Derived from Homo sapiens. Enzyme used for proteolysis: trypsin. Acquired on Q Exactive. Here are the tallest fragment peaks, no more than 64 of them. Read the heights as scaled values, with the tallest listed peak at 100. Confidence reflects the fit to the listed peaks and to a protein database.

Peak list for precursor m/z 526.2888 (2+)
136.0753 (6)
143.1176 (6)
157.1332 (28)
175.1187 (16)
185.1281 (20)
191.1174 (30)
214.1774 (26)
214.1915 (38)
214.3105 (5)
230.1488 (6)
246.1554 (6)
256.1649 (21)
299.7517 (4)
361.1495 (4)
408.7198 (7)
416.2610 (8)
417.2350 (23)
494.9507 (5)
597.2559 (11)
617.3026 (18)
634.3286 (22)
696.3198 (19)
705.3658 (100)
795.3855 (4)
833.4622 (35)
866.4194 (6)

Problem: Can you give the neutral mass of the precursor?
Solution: In daltons, 1050.563, from (m/z − 1.00728) × 2.

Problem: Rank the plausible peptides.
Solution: AFKAW(diox)AVAR
ID confidence: highly likely

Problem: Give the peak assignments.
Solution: 175.1187 (y1 +R), 246.1554 (y2 +A), 416.2610 (y4 +AV), 634.3286 (y5 +W(diox)), 705.3658 (y6 +A), 833.4622 (y7 +K), 417.2350 (y7++), 617.3026 (y5-NH3), 408.7198 (y7-NH3++), 191.1174 (a2), 361.1495 (int. AW(diox)A)

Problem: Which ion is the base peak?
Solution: The annotation at m/z 705.3658 is y6, which stands for the last 6 residues (AWAVAR), charge 1+.

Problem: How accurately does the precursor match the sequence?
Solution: The calculated m/z equals 526.2878; accordingly, the error equals +1.9 ppm.

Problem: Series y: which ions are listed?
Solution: y1, y2, y4, y5, y6 and y7.